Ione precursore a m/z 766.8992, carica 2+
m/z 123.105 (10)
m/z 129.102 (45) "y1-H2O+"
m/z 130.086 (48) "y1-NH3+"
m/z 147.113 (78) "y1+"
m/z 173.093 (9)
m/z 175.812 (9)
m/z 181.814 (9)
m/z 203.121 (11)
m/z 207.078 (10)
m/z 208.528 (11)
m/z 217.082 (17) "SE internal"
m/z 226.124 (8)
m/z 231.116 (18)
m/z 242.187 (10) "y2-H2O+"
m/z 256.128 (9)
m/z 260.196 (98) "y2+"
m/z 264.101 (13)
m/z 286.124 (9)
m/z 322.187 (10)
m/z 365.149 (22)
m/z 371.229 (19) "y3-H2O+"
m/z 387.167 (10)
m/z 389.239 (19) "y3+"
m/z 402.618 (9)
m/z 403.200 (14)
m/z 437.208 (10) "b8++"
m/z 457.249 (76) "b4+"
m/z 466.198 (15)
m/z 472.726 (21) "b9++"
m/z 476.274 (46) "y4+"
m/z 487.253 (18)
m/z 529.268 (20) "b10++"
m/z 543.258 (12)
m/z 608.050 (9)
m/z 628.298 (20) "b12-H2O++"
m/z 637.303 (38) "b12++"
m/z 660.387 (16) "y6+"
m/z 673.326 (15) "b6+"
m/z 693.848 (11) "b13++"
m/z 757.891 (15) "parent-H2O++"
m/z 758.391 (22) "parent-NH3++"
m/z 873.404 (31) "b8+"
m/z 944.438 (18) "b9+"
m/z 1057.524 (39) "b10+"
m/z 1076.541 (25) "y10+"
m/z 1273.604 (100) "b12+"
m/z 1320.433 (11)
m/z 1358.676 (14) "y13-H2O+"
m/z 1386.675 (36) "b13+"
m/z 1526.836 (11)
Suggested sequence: RKGDSEAEALSEIK (confident, 99%)
Modified residues: none | Elemental formula: C63H109N19O25 | Monoisotopic mass: 1531.7842 Da | Precursor error: -0.2 ppm | Backbone bonds with an ion: 8 of 13 | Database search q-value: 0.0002

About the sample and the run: The sample material stems from Homo sapiens. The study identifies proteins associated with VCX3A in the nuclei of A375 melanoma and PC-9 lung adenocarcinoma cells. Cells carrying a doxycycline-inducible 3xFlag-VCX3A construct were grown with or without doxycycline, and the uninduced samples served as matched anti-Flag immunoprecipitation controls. Cleaved with trypsin. Setup: Q Exactive HF, HCD.